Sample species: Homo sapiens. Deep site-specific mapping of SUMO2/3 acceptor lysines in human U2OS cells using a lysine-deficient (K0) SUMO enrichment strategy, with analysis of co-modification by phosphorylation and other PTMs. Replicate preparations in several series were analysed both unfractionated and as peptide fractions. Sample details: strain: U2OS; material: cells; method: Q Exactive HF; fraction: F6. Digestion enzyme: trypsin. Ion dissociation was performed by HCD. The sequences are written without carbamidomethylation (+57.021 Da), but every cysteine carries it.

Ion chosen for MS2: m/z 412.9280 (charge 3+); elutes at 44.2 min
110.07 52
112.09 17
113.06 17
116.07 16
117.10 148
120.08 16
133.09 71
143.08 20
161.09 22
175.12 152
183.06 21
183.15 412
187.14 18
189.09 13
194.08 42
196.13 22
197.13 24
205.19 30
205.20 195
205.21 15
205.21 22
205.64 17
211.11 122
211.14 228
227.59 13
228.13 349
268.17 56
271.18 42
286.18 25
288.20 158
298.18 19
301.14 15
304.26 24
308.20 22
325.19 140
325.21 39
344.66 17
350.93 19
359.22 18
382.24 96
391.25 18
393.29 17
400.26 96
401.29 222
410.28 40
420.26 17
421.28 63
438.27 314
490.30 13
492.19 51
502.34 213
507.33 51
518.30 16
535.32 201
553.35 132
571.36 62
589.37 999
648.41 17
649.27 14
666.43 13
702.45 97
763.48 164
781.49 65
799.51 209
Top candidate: VQPLPISTIIR, 99%
Calculated monoisotopic mass: 1235.7602 Da
Share of listed intensity explained: 75%
Backbone bonds with an ion: 9 of 10
Source protein: E3 ubiquitin-protein ligase MSL2 (MSL2, Q9HCI7)
Protein positions: 352-362
Protein's organism: Homo sapiens
Neutral mass: 1235.762 Da
Order taken from the database: V1-Q2
Interpreted peaks: 589.37: y5 | 183.15: internal PL-CO | 228.13: b2 | 438.27: b4 | 211.14: internal PL | 401.29: y3 | 502.34: y4 | 799.51: y7 | 535.32: b5 | 288.20: y2 | 175.12: y1 | 325.19: b3 | 211.11: b2-NH3 | 702.45: y6 | 400.26: y7++ | 781.49: y7-H2O | 421.28: internal PLPI | 571.36: y5-H2O | 507.33: a5 | 271.18: y2-NH3 | 410.28: a4 | 286.18: y5-H2O++ | 161.09: internal ST-CO | 308.20: internal PLP | 298.18: internal PIS | 391.25: y7-H2O++ | 112.09: imm(R-NH3) | 648.41: b6 | 420.26: b4-H2O | 518.30: b5-NH3 | 189.09: internal ST